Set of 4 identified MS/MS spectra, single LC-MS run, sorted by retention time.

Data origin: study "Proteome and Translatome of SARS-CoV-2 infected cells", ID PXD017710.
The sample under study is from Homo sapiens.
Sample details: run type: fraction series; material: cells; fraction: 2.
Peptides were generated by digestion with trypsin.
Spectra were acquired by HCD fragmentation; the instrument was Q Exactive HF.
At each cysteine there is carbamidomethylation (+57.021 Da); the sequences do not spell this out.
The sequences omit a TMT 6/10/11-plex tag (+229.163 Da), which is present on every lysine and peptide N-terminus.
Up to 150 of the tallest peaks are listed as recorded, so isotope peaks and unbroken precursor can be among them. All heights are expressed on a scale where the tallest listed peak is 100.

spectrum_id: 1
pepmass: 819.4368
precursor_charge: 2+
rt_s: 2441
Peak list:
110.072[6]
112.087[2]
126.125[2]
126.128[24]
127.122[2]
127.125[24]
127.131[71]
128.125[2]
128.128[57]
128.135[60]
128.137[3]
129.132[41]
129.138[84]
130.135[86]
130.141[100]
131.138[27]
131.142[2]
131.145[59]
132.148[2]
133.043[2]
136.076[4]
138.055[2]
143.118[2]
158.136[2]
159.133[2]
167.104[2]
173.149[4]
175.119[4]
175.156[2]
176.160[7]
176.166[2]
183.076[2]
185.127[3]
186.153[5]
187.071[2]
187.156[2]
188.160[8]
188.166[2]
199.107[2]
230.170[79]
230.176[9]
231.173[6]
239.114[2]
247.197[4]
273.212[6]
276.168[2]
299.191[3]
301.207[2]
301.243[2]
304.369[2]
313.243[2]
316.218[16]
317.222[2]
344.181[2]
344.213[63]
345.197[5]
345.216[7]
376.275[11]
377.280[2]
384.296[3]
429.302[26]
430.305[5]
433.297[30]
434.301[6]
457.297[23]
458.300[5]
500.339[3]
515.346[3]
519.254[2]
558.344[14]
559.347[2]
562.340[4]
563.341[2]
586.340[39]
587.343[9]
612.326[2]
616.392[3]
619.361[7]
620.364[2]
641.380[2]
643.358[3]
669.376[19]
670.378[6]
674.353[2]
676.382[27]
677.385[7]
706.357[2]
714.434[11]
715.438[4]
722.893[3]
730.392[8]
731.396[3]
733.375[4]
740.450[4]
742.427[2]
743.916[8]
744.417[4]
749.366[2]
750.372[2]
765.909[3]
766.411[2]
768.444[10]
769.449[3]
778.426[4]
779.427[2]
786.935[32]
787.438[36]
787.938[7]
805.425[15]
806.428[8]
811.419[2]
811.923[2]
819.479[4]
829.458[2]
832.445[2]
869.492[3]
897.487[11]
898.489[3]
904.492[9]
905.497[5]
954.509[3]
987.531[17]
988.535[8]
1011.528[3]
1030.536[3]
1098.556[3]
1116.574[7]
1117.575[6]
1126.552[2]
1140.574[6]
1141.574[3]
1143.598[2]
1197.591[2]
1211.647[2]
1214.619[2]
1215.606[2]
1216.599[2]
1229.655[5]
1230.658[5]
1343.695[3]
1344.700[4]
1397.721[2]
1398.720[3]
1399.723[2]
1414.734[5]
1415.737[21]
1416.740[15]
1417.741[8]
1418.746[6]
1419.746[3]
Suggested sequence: NIEM(ox)VEGGEGK as its M+1 isotope
Confidence: 99%
Other contenders: none found
Modified residues: oxidation on M4
Calculated monoisotopic mass: 1635.8544 Da
Peak annotations: reporter (126.125) | reporter (126.128) | reporter (127.122) | reporter (127.125) | reporter (127.131) | reporter (128.125) | reporter (128.128) | reporter (128.135) | reporter (128.137) | reporter (129.132) | reporter (129.138) | reporter (130.135) | reporter (130.141) | reporter (131.138) | reporter (131.142) | reporter (131.145) | reporter isotope (132.148) | whole tag (230.170) | whole tag isotope (231.173) | a1 (316.218) | a1 isotope (317.222) | b1 (344.213) | b1 isotope (345.216) | y1 (376.275) | y1 isotope (377.280) | a2 (429.302) | a2 isotope (430.305) | y2 (433.297) | y2 isotope (434.301) | b2 (457.297) | b2 isotope (458.300) | a3 (558.344) | a3 isotope (559.347) | y3 (562.340) | y3 isotope (563.341) | b3 (586.340) | b3 isotope (587.343) | y4 (619.361) | y4 isotope (620.364) | b4-64 (669.376) | b4-64 isotope (670.378) | y5 (676.382) | y5 isotope (677.385) | b4 (733.375) | b5-64 (768.444) | b5-64 isotope (769.449) | p-64^2+ (786.935) | p-64^2+ isotope (787.438) | p-64^2+ 2nd isotope (787.938) | y6 (805.425) | y6 isotope (806.428) | b5 (832.445) | b6-64 (897.487) | b6-64 isotope (898.489) | y7 (904.492) | y7 isotope (905.497) | b7-64 (954.509) | y8-64 (987.531) | y8-64 isotope (988.535) | b8-64 (1011.528) | y9-64 (1116.574) | y9-64 isotope (1117.575) | b9-64 (1140.574) | b9-64 isotope (1141.574) | b10-64 (1197.591) | y10-64 (1229.655) | y10-64 isotope (1230.658)

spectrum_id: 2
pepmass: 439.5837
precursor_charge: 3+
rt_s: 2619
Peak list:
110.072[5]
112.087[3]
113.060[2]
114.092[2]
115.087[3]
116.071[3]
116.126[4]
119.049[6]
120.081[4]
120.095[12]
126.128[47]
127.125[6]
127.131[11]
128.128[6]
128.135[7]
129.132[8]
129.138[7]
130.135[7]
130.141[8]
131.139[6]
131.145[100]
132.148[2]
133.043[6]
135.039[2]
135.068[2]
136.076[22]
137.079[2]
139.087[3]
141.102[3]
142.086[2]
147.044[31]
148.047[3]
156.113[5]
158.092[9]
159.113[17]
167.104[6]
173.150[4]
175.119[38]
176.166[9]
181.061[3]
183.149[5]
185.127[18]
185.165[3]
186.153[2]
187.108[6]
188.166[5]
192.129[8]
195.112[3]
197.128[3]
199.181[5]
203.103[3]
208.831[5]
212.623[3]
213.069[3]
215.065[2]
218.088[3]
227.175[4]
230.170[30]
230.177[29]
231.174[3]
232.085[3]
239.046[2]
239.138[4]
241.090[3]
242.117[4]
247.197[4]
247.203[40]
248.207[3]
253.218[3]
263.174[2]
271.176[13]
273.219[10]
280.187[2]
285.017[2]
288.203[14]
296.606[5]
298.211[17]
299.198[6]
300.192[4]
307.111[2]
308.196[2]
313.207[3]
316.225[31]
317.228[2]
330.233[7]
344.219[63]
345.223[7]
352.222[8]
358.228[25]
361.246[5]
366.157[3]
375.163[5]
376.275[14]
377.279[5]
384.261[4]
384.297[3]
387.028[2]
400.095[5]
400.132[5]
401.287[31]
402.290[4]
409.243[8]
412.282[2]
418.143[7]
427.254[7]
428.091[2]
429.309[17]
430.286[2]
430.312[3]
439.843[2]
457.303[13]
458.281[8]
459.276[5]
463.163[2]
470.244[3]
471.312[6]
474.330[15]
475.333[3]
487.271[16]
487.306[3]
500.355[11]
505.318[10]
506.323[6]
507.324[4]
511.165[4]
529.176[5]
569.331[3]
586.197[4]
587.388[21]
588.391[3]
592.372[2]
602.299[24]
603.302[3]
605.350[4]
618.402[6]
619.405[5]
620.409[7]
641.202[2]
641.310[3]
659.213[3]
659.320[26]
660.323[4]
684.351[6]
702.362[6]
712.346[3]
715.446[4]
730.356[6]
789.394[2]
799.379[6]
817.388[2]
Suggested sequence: QEN(deam)GASVILR
Confidence: 99%
Other contenders: none found
Modified residues: deamidation on N3
Calculated monoisotopic mass: 1315.7299 Da
Precursor error: -0.5 ppm
Peak annotations: immonium R-17 (112.087) | reporter (126.128) | reporter (127.125) | reporter (127.131) | reporter (128.128) | reporter (128.135) | reporter (129.132) | reporter (129.138) | reporter (130.135) | reporter (130.141) | reporter (131.139) | reporter (131.145) | reporter isotope (132.148) | y1-17 (158.092) | y1 (175.119) | whole tag (230.170) | whole tag isotope (231.174) | y2-17 (271.176) | y2 (288.203) | internal SVI (300.192) | a1 (330.233) | b1 (358.228) | y3-17 (384.261) | y3 (401.287) | y3 isotope (402.290) | a2 (459.276) | b2-17 (470.244) | b2 (487.271) | y4 (500.355) | y5 (587.388) | y5 isotope (588.391) | b3 (602.299) | b3 isotope (603.302) | b4-18 (641.310) | b4 (659.320) | b4 isotope (660.323) | a5 (702.362) | b5-18 (712.346) | y7 (715.446) | b5 (730.356) | a6 (789.394) | b6-18 (799.379) | b6 (817.388)

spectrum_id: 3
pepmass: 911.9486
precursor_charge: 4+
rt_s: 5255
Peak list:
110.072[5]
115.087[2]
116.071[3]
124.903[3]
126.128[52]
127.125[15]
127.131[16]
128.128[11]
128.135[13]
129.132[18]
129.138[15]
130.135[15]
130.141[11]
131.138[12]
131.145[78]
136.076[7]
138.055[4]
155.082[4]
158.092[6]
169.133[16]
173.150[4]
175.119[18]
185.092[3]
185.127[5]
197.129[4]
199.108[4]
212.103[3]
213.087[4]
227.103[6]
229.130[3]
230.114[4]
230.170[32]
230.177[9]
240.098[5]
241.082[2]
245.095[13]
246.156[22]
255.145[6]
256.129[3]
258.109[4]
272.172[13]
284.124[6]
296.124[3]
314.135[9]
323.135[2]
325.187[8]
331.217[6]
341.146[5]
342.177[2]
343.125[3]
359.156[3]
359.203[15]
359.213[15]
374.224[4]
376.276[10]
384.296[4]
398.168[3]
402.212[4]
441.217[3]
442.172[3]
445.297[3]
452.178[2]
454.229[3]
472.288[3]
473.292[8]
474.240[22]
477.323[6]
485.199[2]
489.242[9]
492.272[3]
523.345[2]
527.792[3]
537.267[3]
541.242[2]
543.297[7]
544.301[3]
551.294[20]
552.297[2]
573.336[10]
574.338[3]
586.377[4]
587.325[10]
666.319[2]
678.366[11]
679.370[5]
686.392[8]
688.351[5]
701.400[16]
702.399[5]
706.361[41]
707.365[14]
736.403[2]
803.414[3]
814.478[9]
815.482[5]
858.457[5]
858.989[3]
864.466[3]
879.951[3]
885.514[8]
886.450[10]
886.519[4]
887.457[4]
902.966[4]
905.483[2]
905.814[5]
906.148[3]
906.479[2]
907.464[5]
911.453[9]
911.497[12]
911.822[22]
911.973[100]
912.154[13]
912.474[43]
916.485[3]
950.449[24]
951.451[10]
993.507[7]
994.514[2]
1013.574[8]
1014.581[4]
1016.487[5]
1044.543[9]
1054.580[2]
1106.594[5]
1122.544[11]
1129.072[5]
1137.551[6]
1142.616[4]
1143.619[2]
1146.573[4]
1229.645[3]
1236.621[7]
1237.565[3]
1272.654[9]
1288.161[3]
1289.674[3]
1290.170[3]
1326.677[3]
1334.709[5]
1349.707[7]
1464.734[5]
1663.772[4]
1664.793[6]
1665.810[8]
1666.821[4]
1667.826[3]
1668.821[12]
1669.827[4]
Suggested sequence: EPSYPM(ox)PVQETQAPESPGENSEQALQTLSPR as its M+2 isotope
Confidence: 85%
Other contenders: none found
Modified residues: oxidation on M6
Calculated monoisotopic mass: 3641.7358 Da
Peak annotations: reporter (126.128) | reporter (127.125) | reporter (127.131) | reporter (128.128) | reporter (128.135) | reporter (129.132) | reporter (129.138) | reporter (130.135) | reporter (130.141) | reporter (131.138) | reporter (131.145) | immonium Y (136.076) | y1-17 (158.092) | y1 (175.119) | whole tag (230.170) | y2-17 (255.145) | y2 (272.172) | internal PGE (284.124) | internal PES-18 (296.124) | internal PES (314.135) | internal PVQ (325.187) | a1 (331.217) | internal QET-18 (341.146) | y3-17 (342.177) | internal QET (359.156) | y3 (359.203) | b1 (359.213) | internal PGEN (398.168) | internal PM(ox)PV (441.217) | internal PVQE (454.229) | y4 (472.288) | internal PGENS (485.199) | b3 (543.297) | b3 isotope (544.301) | y5 (573.336) | y5 isotope (574.338) | a4 (678.366) | a4 isotope (679.370) | b4-18 (688.351) | y6 (701.400) | y6 isotope (702.399) | b4 (706.361) | b4 isotope (707.365) | b5 (803.414) | y7 (814.478) | y7 isotope (815.482) | y8 (885.514) | b6-64 (886.450) | y8 isotope (886.519) | b6-64 isotope (887.457) | b6 (950.449) | b6 isotope (951.451) | y9 (1013.574) | y9 isotope (1014.581) | y10 (1142.616) | y10 isotope (1143.619) | b8 (1146.573) | y11 (1229.645) | y12-17 (1326.677)

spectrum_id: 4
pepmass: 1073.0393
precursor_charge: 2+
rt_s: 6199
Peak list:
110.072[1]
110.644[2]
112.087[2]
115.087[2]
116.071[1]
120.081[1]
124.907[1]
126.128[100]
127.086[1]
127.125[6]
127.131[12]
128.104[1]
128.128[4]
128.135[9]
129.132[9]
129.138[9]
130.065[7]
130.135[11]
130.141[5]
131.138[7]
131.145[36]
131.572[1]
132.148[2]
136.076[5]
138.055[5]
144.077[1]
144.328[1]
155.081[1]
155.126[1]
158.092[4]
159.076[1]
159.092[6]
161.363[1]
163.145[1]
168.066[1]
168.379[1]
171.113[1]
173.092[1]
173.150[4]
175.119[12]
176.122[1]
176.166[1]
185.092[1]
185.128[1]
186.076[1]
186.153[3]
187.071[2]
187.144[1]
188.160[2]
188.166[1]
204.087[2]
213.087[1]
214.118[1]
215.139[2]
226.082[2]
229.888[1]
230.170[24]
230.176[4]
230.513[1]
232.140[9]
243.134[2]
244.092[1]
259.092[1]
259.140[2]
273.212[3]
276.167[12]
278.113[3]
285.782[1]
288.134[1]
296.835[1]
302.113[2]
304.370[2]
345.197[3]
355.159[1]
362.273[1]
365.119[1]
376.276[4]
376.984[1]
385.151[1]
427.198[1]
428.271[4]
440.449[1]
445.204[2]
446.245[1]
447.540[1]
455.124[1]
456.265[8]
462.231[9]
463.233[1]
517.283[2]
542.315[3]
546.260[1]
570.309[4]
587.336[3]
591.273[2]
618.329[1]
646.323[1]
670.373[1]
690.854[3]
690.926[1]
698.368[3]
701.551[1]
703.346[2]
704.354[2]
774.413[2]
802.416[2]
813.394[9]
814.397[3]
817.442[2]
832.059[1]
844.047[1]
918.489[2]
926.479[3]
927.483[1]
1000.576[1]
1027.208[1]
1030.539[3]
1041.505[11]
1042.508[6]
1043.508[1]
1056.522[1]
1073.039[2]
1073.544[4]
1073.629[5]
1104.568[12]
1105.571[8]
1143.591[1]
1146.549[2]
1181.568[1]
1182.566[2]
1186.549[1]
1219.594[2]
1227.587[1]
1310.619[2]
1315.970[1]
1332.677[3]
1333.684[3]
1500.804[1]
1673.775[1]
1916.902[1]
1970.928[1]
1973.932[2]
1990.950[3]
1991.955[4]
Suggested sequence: PENQDIDWTLLEGETR
Confidence: 99%
Other contenders: none found
Modified residues: only the fixed ones
Calculated monoisotopic mass: 2144.0589 Da
Precursor error: +2.4 ppm
Peak annotations: immonium R-17 (112.087) | reporter (126.128) | reporter (127.125) | reporter (127.131) | reporter (128.128) | reporter (128.135) | reporter (129.132) | reporter (129.138) | reporter (130.135) | reporter (130.141) | reporter (131.138) | reporter (131.145) | reporter isotope (132.148) | y1-17 (158.092) | internal EG-28 (159.076) | immonium W (159.092) | y1 (175.119) | y1 isotope (176.122) | internal EG (187.071) | internal TL-28 (187.144) | internal TL (215.139) | internal EN-18 (226.082) | whole tag (230.170) | internal LE (243.134) | internal EN (244.092) | y2-17 (259.140) | y2 (276.167) | internal WT (288.134) | internal DW (302.113) | a2 (428.271) | y4-17 (445.204) | b2 (456.265) | y4 (462.231) | y4 isotope (463.233) | a3 (542.315) | b3 (570.309) | y5 (591.273) | a4 (670.373) | b4 (698.368) | y6 (704.354) | b5 (813.394) | b5 isotope (814.397) | y7 (817.442) | y8 (918.489) | b6 (926.479) | b6 isotope (927.483) | b7 (1041.505) | b7 isotope (1042.508) | b7 2nd isotope (1043.508) | p^2+ (1073.039) | p^2+ isotope (1073.544) | y9 (1104.568) | y9 isotope (1105.571) | y10 (1219.594) | b8 (1227.587) | b9-18 (1310.619) | y11 (1332.677) | y11 isotope (1333.684)